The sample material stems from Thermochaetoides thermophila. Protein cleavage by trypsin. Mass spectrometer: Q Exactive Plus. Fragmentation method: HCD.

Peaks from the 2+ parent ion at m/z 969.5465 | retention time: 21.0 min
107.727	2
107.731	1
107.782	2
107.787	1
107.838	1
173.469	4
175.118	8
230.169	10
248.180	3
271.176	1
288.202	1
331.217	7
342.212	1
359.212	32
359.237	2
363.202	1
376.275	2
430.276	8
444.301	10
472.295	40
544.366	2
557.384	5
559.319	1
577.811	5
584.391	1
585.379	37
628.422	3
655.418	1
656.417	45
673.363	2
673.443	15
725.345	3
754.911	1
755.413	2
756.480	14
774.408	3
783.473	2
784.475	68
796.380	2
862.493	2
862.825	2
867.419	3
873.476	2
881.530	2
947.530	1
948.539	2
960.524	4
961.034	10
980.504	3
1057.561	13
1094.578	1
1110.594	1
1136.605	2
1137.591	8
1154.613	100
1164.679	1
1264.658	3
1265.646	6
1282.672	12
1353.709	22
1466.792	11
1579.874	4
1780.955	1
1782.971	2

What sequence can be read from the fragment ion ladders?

For precursor m/z 969.5465 and charge 2+: neutral mass 1937.078 Da.

The y ions, taken from the C-terminus, build up from water plus a proton (19.018):
y1 175.118: +156.100 = R
y2 288.202: +113.084 = L/I
y3 359.237: +71.035 = A
y4 430.276: +71.039 = A
y5 559.319: +129.043 = E
y6 673.363: +114.044 = N
y7 774.408: +101.045 = T
y8 873.476: +99.068 = V
y10 1057.561: +184.085 = a gap, perhaps P + S
y11 1154.613: +97.052 = P
y12 1282.672: +128.059 = Q
y13 1353.709: +71.037 = A
y14 1466.792: +113.083 = L/I
Beyond the last y ion, up to the whole peptide (MH+): 471.29 = a gap, perhaps E + L/I, after taking off the terminal +229.16

Beginning at a proton (1.007), read the b ions from the N-terminus:
b1 359.212: +358.205 = E with the terminal +229.16
b2 472.295: +113.083 = L/I
b3 585.379: +113.084 = L/I
b4 656.417: +71.038 = A
b5 784.475: +128.058 = Q
b6 881.530: +97.055 = P
b? 1164.679: +283.149 = a gap, perhaps P + W

Putting the steps together: [TMT6plex]-ELLAQP(184.085 Da)VTNEAALR. This is not a full sequence. L stands for leucine or isoleucine, which have the same mass.

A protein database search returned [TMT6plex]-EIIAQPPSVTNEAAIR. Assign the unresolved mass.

The gap of 184.085 is PS, calculated 184.085.
Its calculated mass is 1937.078 Da, and the precursor gives 1937.078.

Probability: 99%
Ions assigned: {"y11": 1154.613, "b5": 784.475, "b4": 656.417, "b2": 472.295, "b3": 585.379, "b1": 359.212, "y13": 1353.709, "a5": 756.480, "y10": 1057.561, "y12": 1282.672, "y14": 1466.792, "intact tag": 230.169, "prec-NH3++": 961.034, "a2": 444.301, "y1": 175.118, "y11-NH3": 1137.591, "y4": 430.276, "a1": 331.217, "y12-NH3": 1265.646, "a3": 557.384, "y11++": 577.811, "y7": 774.408, "a4": 628.422, "y12-H2O": 1264.658, "y11-H2O": 1136.605, "y8": 873.476, "y6": 673.363, "y3": 359.237, "b6": 881.530, "y5": 559.319, "y2-NH3": 271.176, "y2": 288.202, "b9": 1164.679, "y3-NH3": 342.212}